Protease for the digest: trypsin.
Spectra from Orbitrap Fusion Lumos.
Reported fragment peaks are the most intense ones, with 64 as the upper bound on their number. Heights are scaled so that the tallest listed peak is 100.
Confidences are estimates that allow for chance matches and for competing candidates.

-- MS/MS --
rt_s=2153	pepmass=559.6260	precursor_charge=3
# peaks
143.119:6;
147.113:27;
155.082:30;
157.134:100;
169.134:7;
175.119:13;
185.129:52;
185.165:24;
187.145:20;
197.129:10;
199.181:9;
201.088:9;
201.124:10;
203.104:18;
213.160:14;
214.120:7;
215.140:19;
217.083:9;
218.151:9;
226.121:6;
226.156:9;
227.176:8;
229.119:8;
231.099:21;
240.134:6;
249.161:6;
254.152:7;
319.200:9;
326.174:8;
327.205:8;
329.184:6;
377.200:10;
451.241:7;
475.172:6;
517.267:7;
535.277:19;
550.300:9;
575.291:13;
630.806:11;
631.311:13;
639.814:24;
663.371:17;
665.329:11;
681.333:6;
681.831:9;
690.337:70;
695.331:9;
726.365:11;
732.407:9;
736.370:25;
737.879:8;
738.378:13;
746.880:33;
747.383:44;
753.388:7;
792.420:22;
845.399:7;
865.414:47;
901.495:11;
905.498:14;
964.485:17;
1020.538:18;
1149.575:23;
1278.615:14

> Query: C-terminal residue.
Lysine, written K.

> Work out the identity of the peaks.
147.113 = y1 +K | 218.151 = y2 +A | 319.200 = y3 +T | 535.277 = y5 +SE | 663.371 = y6 +K | 792.420 = y7 +E | 905.498 = y8 +L | 1020.538 = y9 +D | 1149.575 = y10 +E | 575.291 = y10^2+ | 1278.615 = y11 +E | 639.814 = y11^2+ | 690.337 = y12^2+ +T | 746.880 = y13^2+ +L | 185.129 = b2 +AL | 201.124 = y2-NH3 | 517.267 = y5-H2O | 630.806 = y11-H2O^2+ | 681.333 = y12-H2O^2+ | 681.831 = y12-NH3^2+ | 737.879 = y13-H2O^2+ | 157.134 = a2 | 187.145 = internal LT-CO | 197.129 = internal LT-H2O | 199.181 = internal LL-CO | 203.104 = internal TE-CO | 215.140 = internal LT | 217.083 = internal SE | 227.176 = internal LL | 229.119 = internal DL | 231.099 = internal TE | 475.172 = internal TEED | 631.311 = y11-H2O^2+ iso1 | 738.378 = y13-H2O^2+ iso1 | 747.383 = y13^2+ iso1

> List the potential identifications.
ALLTEEDLEKSETAK
Conf.: 99%

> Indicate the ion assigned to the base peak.
The peak at m/z 157.134 is the ion a2, which here means the first 2 residues (AL), charge 1+, minus CO.